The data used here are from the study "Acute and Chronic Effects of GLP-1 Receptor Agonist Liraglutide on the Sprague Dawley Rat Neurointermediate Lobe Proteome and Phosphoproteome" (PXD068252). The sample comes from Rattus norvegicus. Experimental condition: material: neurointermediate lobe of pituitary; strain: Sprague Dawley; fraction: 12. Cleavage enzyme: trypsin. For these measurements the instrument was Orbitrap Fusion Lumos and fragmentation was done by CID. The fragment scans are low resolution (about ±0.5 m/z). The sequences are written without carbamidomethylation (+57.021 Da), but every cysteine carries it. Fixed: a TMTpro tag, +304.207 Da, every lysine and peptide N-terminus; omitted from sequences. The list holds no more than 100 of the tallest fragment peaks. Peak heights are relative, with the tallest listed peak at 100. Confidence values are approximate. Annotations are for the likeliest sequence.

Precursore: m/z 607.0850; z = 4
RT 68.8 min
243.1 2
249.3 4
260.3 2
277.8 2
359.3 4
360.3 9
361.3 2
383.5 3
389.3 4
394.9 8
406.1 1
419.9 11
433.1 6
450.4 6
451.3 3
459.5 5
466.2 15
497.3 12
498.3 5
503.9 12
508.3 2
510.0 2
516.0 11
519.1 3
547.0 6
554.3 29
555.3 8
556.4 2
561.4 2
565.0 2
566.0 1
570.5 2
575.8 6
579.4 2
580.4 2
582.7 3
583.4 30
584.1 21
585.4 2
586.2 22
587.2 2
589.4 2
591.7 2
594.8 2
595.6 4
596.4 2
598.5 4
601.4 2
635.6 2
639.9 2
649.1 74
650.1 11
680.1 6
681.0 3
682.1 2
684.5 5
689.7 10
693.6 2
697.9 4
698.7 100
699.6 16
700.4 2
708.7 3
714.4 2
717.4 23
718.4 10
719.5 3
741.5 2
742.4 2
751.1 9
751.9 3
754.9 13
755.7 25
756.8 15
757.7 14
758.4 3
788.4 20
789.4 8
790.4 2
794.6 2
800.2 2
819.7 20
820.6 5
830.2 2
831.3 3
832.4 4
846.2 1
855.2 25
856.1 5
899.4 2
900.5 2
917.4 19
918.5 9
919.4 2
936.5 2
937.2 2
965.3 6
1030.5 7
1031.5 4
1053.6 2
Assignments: 360.3: y(3) +GQR | 497.3: y(4) +H | 554.3: y(5) +G | 717.4: y(6) +Y | 788.4: y(7) +A | 917.4: y(8) +E | 1030.5: y(9) +I | 516.0: y(9) 2+ | 419.9: b(2) 2+ +TK | 583.4: b(5) 2+ +PTE | 649.1: b(6) 2+ +M | 698.7: b(7) 2+ +V | 754.9: b(8) 2+ +I | 819.7: b(9) 2+ +E | 855.2: b(10) 2+ +A | 965.3: b(12) 2+ +YG | 689.7: b(13) 3+ or b(7)-H2O 2+ | 361.3: y(3) M+1 | 498.3: y(4) M+1 | 555.3: y(5) M+1 | 718.4: y(6) M+1 | 789.4: y(7) M+1 | 918.5: y(8) M+1 | 1031.5: y(9) M+1
Peptide matches:
* TKPTEMVIEAYGHGQR [99%]
Chemical formula: C94[13C]14H175N25[15N]4O31S
Theoretical neutral mass: 2424.3081 Da
Precursor error: +1.2 ppm
Share of listed intensity explained: 57%
Bond coverage: 10 of 15
Observed mass: 2424.311 Da
Order not fixed by the main ion series: T1-K2, P3-E5, G14-R16